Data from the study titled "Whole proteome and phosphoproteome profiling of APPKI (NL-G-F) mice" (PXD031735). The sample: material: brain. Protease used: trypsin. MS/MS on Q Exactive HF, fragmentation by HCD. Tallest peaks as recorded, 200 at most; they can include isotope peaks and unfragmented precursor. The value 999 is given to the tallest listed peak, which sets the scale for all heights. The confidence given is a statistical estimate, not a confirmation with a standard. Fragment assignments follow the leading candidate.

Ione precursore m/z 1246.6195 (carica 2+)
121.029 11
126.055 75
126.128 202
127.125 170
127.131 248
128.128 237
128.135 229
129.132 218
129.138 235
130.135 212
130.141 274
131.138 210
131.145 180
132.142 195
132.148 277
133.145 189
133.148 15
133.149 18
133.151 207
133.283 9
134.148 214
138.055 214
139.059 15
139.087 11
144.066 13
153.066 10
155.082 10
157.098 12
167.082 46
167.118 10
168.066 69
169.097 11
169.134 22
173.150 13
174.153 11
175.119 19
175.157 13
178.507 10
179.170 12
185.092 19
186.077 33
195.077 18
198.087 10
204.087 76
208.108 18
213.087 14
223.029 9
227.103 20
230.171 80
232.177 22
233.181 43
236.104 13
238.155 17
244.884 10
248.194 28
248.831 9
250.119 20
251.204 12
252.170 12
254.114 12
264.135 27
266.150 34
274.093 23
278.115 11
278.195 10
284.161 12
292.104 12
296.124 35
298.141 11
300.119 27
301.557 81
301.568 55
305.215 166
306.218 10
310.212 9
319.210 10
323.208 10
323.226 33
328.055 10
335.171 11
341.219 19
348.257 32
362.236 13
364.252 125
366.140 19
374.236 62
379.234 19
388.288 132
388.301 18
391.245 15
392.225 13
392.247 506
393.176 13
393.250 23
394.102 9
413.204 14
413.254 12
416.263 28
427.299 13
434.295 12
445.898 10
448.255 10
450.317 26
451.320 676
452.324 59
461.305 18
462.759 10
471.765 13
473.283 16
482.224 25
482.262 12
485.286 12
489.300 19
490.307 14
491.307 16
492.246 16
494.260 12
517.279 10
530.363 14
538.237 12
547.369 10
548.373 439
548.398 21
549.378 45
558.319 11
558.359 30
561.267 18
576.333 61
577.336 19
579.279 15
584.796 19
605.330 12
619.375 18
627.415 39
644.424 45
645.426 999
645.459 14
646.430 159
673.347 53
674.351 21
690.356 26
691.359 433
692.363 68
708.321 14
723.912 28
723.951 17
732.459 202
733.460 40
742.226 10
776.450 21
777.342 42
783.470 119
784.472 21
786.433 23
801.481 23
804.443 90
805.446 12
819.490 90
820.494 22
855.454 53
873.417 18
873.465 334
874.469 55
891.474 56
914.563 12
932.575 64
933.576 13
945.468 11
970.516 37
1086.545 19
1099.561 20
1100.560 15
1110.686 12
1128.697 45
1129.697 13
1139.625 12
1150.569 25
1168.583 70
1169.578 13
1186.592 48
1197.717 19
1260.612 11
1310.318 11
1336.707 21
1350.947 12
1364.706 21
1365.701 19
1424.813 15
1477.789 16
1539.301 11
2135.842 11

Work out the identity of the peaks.
reporter (126.128), reporter (127.125), reporter (127.131), reporter (128.128), reporter (128.135), reporter (129.132), reporter (129.138), reporter (130.135), reporter (130.141), reporter (131.138), reporter (131.145), reporter (132.142), reporter (132.148), reporter (133.145), reporter (133.148), reporter (133.149), reporter (133.151), reporter (134.148), int(PS-CO) (157.098), int(PS-H2O) (167.082), int(PS) (185.092), int(PE) (227.103), int(PSD) (300.119), tag ion (305.215), tag ion isotope (306.218), int(PVL) (310.212), a_1 (364.252), b_1 (392.247), b_1 isotope (393.250), int(S(+79.97)PE) (394.102), int(PSDL) (413.204), y_1-NH3 (434.295), y_1 (451.320), y_1 isotope (452.324), a_2 (461.305), b_2 (489.300), y_2-H2O (530.363), y_2 (548.373), y_2 isotope (549.378), b_3-H2O (558.319), b_3 (576.333), b_3 isotope (577.336), y_3-H2O (627.415), y_3 (645.426), y_3 isotope (646.430), b_4-H2O (673.347), b_4-H2O isotope (674.351), b_4 (691.359), b_4 isotope (692.363), y_4 (732.459), y_4 isotope (733.460), a_5 (776.450), b_5-H2O (786.433), y_5-H2O (801.481), b_5 (804.443), b_5 isotope (805.446), y_5 (819.490), y_5 isotope (820.494), b_6-H3PO4 (873.465), b_6-H3PO4 isotope (874.469), y_6-H2O (914.563), y_6 (932.575), y_6 isotope (933.576), b_7-H3PO4 (970.516), b_8-H3PO4 (1099.561), b_8-H3PO4 isotope (1100.560), y_8-H2O (1110.686), y_8 (1128.697), y_8 isotope (1129.697), y_9-H3PO4 (1197.717)

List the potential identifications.
(+304.21)-SPSDLS(+79.97)PES(+79.97)PVLSSPPK(+304.21) (prob. 99%)

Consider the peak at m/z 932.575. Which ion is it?
You are looking at y_6 at m/z 932.575, which corresponds to the last 6 residues (LSSPPK), charge 1+.

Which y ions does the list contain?
y1, y2, y3, y4, y5, y6 and y8.